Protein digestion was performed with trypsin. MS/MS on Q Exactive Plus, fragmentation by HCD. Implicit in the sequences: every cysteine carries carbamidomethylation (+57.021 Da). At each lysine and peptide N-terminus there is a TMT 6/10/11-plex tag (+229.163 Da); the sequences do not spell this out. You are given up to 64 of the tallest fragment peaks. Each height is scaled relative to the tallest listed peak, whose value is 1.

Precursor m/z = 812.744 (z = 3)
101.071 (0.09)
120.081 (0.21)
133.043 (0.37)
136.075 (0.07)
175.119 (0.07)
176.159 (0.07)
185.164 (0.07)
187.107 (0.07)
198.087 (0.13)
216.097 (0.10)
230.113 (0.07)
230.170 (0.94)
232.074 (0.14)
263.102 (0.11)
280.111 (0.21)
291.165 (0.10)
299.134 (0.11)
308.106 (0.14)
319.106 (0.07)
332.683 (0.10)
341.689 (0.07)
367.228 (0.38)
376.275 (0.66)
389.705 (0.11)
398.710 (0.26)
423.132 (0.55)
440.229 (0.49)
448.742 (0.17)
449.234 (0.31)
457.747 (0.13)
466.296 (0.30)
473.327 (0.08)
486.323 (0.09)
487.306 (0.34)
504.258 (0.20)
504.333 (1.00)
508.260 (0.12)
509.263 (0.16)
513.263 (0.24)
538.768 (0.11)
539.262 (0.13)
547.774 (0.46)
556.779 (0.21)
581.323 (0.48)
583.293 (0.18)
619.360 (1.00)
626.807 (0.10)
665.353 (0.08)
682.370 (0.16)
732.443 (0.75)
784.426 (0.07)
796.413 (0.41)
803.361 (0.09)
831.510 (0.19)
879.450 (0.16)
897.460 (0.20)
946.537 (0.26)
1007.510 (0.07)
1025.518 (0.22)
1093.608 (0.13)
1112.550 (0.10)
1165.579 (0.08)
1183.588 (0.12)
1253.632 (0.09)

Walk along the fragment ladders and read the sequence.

The precursor appears at m/z 812.744 with charge 3+; its neutral mass is 2435.210 Da.

With water plus a proton (19.018) as the starting point, the y ladder from the C-terminus reads:
y1 376.275: +357.257 = K(+229.16)
y2 504.333: +128.058 = Q
y3 619.360: +115.027 = D
y4 732.443: +113.083 = L/I
y5 831.510: +99.067 = V
y6 946.537: +115.027 = D
y7 1093.608: +147.071 = F
y8 1253.632: +160.024 = C(+57.02)
From the last y ion to the intact peptide (MH+): 1182.59 = residues not identified by this step

Start at 1.007 (a proton) and follow the b series from the N-terminus:
b1 367.228: +366.221 = H with the terminal +229.16
b2 466.296: +99.068 = V
b3 581.323: +115.027 = D
b4 682.370: +101.047 = T
b5 796.413: +114.043 = N
b6 897.460: +101.047 = T
b7 1025.518: +128.058 = Q
b8 1112.550: +87.032 = S
b9 1183.588: +71.038 = A

With a calculated mass of 2435.216 Da, HVDTNTQSACFDVIDQK is the matched peptide. These steps cannot tell L from I.

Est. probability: 99%
What each peak is:
immonium Q 101.071
immonium F 120.081
immonium C(cam) 133.043
int TN-H2O 198.087
int TN 216.097
int TQ 230.113
tag ion 230.170
int AC 232.074
int FD 263.102
int CF-CO 280.111
b3^2+ 291.165
int CF 308.106
int SAC 319.106
b4-H2O^2+ 332.683
b4^2+ 341.689
b1 367.228
y1 376.275
b5-H2O^2+ 389.705
b5^2+ 398.710
int CFD 423.132
b6-H2O^2+ 440.229
b6^2+ 449.234
b2 466.296
y2-H2O 486.323
y2-NH3 487.306
b7-H2O^2+ 504.258
y2 504.333
b7^2+ 513.263
b8-H2O^2+ 547.774
b8^2+ 556.779
b3 581.323
b9-H2O^2+ 583.293
y3 619.360
b4 682.370
y4 732.443
b5 796.413
b12^2+ 803.361
y5 831.510
b6-H2O 879.450
b6 897.460
y6 946.537
b7-H2O 1007.510
b7 1025.518
y7 1093.608
b8 1112.550
b9-H2O 1165.579
b9 1183.588
y8 1253.632